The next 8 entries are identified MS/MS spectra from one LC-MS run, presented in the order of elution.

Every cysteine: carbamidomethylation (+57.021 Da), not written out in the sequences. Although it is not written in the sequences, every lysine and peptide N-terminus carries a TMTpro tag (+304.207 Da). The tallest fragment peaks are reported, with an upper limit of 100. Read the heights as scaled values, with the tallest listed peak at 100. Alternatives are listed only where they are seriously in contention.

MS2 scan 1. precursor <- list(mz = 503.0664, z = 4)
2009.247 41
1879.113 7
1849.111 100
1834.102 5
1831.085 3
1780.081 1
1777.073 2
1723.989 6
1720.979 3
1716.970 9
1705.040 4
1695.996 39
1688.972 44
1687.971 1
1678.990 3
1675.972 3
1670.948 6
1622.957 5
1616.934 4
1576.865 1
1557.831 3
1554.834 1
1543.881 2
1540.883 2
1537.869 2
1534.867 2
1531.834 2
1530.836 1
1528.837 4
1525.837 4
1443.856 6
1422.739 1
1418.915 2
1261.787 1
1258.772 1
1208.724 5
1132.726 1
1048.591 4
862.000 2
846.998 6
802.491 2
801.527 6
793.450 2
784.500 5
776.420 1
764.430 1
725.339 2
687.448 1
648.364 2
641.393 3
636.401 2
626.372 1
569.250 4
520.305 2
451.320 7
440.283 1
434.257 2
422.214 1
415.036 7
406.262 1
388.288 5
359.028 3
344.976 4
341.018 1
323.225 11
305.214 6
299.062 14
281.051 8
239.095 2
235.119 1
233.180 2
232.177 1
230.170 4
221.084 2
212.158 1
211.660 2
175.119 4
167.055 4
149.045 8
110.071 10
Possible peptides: {"TGGAGAGKPPKR": "90%"}
Chemical formula: C70[13C]21H156N20[15N]6O23 | Precursor error: +0.1 ppm | Order taken from the database: A6-G7, P9-K11
Interpreted peaks:
  175.119 y_1
  305.214 whole tag
  406.262 b_1
  520.305 b_3
  648.364 b_5
  687.448 y_3-NH3
  776.420 b_7
  784.500 y_4-NH3
  801.527 y_4
  802.491 y_11 2+
  1208.724 b_8
  1418.915 y_8
  2009.247 precursor

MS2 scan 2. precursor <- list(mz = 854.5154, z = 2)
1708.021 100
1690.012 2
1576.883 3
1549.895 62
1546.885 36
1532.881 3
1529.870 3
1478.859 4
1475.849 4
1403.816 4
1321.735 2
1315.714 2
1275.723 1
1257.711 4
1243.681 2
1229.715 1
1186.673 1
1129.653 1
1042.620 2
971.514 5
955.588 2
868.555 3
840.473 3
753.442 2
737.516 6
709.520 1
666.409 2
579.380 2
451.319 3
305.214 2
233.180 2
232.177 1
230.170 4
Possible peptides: {"KMSSSGAK": "90%"}
Chemical formula: C55[13C]21H133N13[15N]6O21S | Precursor error: -0.5 ppm | Order taken from the database: none
Interpreted peaks:
  305.214 whole tag
  451.319 y_1
  579.380 y_3
  666.409 y_4
  709.520 a_1
  737.516 b_1
  753.442 y_5
  840.473 y_6
  868.555 b_2
  955.588 b_3
  971.514 y_7
  1042.620 b_4
  1129.653 b_5
  1186.673 b_6
  1229.715 a_7
  1257.711 b_7
  1708.021 precursor

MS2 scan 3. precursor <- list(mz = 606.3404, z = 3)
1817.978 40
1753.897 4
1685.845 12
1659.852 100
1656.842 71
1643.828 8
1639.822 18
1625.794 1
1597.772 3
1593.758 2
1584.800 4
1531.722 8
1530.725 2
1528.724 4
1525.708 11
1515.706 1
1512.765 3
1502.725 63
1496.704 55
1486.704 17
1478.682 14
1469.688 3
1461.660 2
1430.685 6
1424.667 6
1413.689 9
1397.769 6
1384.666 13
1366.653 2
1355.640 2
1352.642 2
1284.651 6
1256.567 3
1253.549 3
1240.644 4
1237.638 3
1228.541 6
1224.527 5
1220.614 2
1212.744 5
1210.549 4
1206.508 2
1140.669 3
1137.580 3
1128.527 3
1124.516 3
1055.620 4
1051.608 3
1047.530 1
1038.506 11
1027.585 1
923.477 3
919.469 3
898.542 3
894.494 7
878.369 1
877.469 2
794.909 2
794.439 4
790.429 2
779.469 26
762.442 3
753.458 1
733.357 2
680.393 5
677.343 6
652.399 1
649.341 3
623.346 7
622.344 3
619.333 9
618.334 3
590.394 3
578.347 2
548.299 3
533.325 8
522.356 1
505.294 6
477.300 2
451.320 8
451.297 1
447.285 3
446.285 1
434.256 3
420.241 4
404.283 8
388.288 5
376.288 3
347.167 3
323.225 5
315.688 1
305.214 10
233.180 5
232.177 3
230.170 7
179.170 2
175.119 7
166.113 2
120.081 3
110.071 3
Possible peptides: {"DQELEQYKR": "90%"}
Chemical formula: C67[13C]14H131N17[15N]4O25 | Precursor error: +1.0 ppm | Order taken from the database: Y7-K8
Interpreted peaks:
  175.119 y_1
  305.214 whole tag
  420.241 b_1
  505.294 y_5-H2O 2+
  548.299 b_2
  590.394 y_2-NH3
  649.341 a_3
  677.343 b_3
  753.458 y_3-NH3
  790.429 b_4
  898.542 y_4
  919.469 b_5
  1027.585 y_5
  1047.530 b_6
  1140.669 y_6
  1397.769 y_8
Another precursor seems to contribute: VEFNEDGDRK (3+, m/z 606.33): y_1 451.320, b_2 533.325, b_3 680.393, y_4 779.469, b_4 794.439, y_5 894.494, b_5 923.477, b_6 1038.506, y_7 1137.580, b_8 1210.549, y_8 1284.651, b_9 1366.653, y_9 1413.689

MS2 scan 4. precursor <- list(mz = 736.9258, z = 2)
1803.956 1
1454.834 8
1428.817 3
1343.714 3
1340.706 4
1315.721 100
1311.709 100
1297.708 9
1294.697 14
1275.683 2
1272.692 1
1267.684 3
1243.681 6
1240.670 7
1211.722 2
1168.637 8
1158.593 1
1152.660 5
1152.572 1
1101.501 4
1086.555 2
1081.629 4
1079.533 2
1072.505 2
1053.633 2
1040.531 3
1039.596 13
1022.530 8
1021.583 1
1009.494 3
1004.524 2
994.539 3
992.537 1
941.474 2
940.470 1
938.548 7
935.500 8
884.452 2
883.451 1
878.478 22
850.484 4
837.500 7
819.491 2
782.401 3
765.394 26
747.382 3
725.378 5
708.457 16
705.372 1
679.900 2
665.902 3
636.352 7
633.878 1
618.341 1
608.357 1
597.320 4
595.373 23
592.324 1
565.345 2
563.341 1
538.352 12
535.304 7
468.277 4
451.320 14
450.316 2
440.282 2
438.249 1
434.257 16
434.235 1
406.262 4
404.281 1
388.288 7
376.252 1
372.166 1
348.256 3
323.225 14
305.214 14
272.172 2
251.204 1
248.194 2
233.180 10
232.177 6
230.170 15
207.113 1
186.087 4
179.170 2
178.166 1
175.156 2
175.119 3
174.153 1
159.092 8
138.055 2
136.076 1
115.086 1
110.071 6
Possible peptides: {"ETTELGSK": "99%"}
Chemical formula: C51[13C]14H111N11[15N]4O22 | Precursor error: -0.6 ppm | Order taken from the database: none
Interpreted peaks:
  305.214 whole tag
  406.262 a_1
  434.257 b_1
  451.320 y_1
  535.304 b_2
  538.352 y_2
  595.373 y_3
  608.357 a_3
  618.341 b_3-H2O
  636.352 b_3
  708.457 y_4
  747.382 b_4-H2O
  765.394 b_4
  819.491 y_5-H2O
  837.500 y_5
  850.484 a_5
  878.478 b_5
  935.500 b_6
  938.548 y_6
  994.539 a_7
  1004.524 b_7-H2O
  1021.583 y_7-H2O
  1022.530 b_7
  1039.596 y_7

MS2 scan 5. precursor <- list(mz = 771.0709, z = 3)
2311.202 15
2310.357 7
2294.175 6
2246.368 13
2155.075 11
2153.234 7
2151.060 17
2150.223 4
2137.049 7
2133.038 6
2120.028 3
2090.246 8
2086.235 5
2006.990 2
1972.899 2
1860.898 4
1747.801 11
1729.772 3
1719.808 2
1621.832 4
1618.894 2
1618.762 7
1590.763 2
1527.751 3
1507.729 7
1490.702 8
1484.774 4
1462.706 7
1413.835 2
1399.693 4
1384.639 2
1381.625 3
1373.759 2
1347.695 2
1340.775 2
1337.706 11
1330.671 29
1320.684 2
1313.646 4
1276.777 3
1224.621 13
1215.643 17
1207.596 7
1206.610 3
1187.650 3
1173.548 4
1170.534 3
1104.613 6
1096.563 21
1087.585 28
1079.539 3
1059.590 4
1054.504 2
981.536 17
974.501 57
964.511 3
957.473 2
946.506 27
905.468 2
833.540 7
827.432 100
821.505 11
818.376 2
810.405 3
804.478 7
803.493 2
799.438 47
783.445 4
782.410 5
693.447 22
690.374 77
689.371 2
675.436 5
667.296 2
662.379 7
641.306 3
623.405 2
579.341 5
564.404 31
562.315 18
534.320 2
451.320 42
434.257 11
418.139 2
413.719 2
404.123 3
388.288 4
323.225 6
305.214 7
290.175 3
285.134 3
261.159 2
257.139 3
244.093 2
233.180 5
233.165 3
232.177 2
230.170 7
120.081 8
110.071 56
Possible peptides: {"EQQHFLQDCQELK": "99%"}
Chemical formula: C88[13C]14H161N23[15N]4O31S | Precursor error: -0.6 ppm | Order taken from the database: none
Interpreted peaks:
  110.071 imm H
  120.081 imm F
  233.165 internal FL-CO
  244.093 internal QD
  257.139 internal HF-CO
  261.159 internal FL
  285.134 internal HF
  305.214 whole tag
  404.123 internal QDC
  418.139 internal CQE
  434.257 b_1
  451.320 y_1
  534.320 a_2
  562.315 b_2
  564.404 y_2
  662.379 a_3
  675.436 y_3-H2O
  690.374 b_3
  693.447 y_3
  799.438 a_4
  803.493 y_4-H2O
  804.478 y_4-NH3
  810.405 b_4-NH3
  821.505 y_4
  827.432 b_4
  946.506 a_5
  957.473 b_5-NH3
  964.511 y_5-NH3
  974.501 b_5
  981.536 y_5
  1059.590 a_6
  1079.539 y_6-NH3
  1087.585 b_6
  1096.563 y_6
  1187.650 a_7
  1206.610 y_7-H2O
  1207.596 y_7-NH3
  1215.643 b_7
  1224.621 y_7
  1313.646 b_8-NH3
  1320.684 y_8-NH3
  1330.671 b_8
  1337.706 y_8
  1462.706 a_9
  1484.774 y_9
  1490.702 b_9
  1590.763 a_10
  1618.762 b_10
  1621.832 y_10
  1719.808 a_11
  1747.801 b_11
  1860.898 b_12
  2311.202 precursor

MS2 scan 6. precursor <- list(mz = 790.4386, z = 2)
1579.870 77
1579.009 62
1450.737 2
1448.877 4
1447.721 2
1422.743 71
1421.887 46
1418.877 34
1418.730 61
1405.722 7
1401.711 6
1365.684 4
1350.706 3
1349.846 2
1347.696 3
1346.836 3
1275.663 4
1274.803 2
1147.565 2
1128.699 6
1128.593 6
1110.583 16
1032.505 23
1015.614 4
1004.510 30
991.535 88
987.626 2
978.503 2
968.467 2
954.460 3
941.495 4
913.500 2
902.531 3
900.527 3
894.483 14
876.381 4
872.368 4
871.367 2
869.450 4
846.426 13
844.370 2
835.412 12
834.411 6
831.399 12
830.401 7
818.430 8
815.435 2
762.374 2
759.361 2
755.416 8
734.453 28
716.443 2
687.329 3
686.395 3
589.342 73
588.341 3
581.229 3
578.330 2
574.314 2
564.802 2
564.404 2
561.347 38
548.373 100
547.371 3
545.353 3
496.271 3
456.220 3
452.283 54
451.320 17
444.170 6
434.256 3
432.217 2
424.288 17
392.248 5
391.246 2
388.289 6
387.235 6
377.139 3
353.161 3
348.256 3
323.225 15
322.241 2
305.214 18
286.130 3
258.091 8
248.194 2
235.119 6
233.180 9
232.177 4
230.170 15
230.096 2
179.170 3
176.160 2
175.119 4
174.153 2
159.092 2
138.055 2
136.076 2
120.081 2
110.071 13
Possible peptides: {"FHPCWPK": "99%"}
Chemical formula: C63[13C]14H112N14[15N]4O15S | Precursor error: +0.0 ppm | Order taken from the database: none
Interpreted peaks:
  110.071 imm H
  120.081 imm F
  159.092 imm W
  230.096 internal PC-CO
  235.119 internal HP
  258.091 internal PC
  305.214 whole tag
  424.288 a_1
  444.170 internal PCW
  451.320 y_1
  452.283 b_1
  496.271 y_5 2+
  548.373 y_2
  561.347 a_2
  564.802 y_6 2+
  581.229 internal HPCW
  589.342 b_2
  686.395 b_3
  716.443 y_3-H2O
  734.453 y_3
  818.430 a_4
  846.426 b_4
  894.483 y_4
  991.535 y_5
  1004.510 a_5
  1032.505 b_5
  1128.593 y_6
  1579.870 precursor

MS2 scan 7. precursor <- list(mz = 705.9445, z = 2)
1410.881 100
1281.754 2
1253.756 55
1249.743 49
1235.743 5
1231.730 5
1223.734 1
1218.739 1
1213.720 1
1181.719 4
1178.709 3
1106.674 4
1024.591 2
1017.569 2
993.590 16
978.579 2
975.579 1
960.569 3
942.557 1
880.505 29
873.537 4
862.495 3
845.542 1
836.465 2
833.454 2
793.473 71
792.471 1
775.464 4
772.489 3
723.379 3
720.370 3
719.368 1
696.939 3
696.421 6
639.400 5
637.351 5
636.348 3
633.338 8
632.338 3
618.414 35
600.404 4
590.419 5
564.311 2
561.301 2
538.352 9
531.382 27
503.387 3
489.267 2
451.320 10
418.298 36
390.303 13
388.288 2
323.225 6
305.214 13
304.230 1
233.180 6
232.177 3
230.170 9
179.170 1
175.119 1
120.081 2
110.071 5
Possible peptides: {"LLSPGTSK": "99%"}
Chemical formula: C51[13C]14H113N11[15N]4O18 | Precursor error: +0.4 ppm | Order taken from the database: none
Interpreted peaks:
  305.214 whole tag
  390.303 a_1
  418.298 b_1
  451.320 y_1
  503.387 a_2
  531.382 b_2
  538.352 y_2
  590.419 a_3
  600.404 b_3-H2O
  618.414 b_3
  639.400 y_3
  696.421 y_4
  696.939 precursor-H2O 2+
  772.489 b_5
  775.464 y_5-H2O
  793.473 y_5
  845.542 a_6
  862.495 y_6-H2O
  873.537 b_6
  880.505 y_6
  942.557 b_7-H2O
  960.569 b_7
  975.579 y_7-H2O
  993.590 y_7
  1410.881 precursor

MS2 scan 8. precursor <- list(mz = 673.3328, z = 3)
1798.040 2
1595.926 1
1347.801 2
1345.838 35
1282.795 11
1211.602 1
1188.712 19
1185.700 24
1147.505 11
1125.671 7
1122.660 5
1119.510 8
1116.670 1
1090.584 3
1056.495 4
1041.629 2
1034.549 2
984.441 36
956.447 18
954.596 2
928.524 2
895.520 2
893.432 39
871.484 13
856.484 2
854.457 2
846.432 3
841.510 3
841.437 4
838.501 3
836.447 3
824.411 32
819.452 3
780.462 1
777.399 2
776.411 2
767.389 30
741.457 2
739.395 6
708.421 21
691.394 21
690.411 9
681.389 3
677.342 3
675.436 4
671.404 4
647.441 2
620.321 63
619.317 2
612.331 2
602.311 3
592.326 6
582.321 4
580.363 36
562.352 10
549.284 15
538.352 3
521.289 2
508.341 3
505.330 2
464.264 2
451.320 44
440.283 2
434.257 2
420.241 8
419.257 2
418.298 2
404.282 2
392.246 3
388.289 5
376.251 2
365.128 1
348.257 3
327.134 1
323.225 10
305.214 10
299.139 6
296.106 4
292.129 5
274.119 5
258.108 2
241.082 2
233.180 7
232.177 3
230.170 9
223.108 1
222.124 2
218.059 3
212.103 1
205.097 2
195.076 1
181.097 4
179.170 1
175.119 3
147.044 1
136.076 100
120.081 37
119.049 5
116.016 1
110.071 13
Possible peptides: {"DEAFGCYYQEK": "99%"}
Chemical formula: C78[13C]14H134N16[15N]4O28S | Precursor error: +0.9 ppm | Order taken from the database: none
Interpreted peaks:
  120.081 imm F
  136.076 imm Y
  205.097 internal FG
  218.059 internal GC
  258.108 internal QE
  292.129 internal YQ
  299.139 internal YY-CO
  305.214 whole tag
  327.134 internal YY
  365.128 internal FGC
  392.246 a_1
  420.241 b_1
  451.320 y_1
  521.289 a_2
  549.284 b_2
  562.352 y_2-H2O
  580.363 y_2
  592.326 a_3
  602.311 b_3-H2O
  620.321 b_3
  690.411 y_3-H2O
  691.394 y_3-NH3
  708.421 y_3
  739.395 a_4
  767.389 b_4
  824.411 b_5
  854.457 y_4-NH3
  871.484 y_4
  956.447 a_6
  984.441 b_6
  1034.549 y_5
  1119.510 a_7
  1147.505 b_7
Another precursor seems to contribute: SLGLYGK (2+, m/z 673.42): b_2 505.330, y_2 508.341, y_3 671.404, b_4 675.436, b_5 838.501, y_5 841.510, b_6 895.520, y_6 954.596

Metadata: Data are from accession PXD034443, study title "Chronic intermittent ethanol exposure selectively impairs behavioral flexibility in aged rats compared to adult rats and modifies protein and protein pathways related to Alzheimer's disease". This sample is of Rattus norvegicus origin. The sample: material: hippocampus; time: aged (70 weeks old at start); tmt mix: ethanol gavage and water gavage rats; fraction: 19. Cleaved with trypsin. Acquired on Q Exactive HF.